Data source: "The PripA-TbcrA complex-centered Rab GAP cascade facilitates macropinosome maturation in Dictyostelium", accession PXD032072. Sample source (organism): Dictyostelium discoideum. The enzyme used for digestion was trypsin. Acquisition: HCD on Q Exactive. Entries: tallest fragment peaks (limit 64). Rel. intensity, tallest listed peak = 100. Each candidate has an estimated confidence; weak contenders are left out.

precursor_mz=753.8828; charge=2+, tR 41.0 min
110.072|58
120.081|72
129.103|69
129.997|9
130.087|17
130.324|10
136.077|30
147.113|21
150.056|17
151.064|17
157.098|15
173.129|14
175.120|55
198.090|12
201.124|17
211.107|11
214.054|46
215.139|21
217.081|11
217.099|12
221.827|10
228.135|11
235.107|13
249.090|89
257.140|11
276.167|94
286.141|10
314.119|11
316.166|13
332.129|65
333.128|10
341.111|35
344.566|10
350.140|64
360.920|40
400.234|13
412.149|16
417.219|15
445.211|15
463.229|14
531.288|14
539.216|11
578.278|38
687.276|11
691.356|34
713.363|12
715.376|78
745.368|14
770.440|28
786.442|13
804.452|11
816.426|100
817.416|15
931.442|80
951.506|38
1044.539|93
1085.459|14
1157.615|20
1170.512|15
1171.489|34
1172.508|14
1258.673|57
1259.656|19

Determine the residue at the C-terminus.
R, arginine.

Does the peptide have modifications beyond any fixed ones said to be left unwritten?
Yes. On the peptide: oxidation on M2.

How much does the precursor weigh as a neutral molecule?
1505.751 Da, calculated as (m/z − 1.00728) × 2.

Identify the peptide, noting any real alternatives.
* TM[Oxidation]TILDTPGVADTR: 99%

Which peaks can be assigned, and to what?
129.103 int. GV-CO
157.098 int. GV
175.120 y(1)
215.139 int. TI
228.135 int. GVA
249.090 b(2)
276.167 y(2)
286.141 b(3)-CH4SO
332.129 b(3)-H2O
350.140 b(3)
445.211 b(4)-H2O
463.229 b(4)
715.376 y(7)
745.368 precursor-NH3²⁺
816.426 y(8)
931.442 y(9)
1044.539 y(10)
1157.615 y(11)
1258.673 y(12)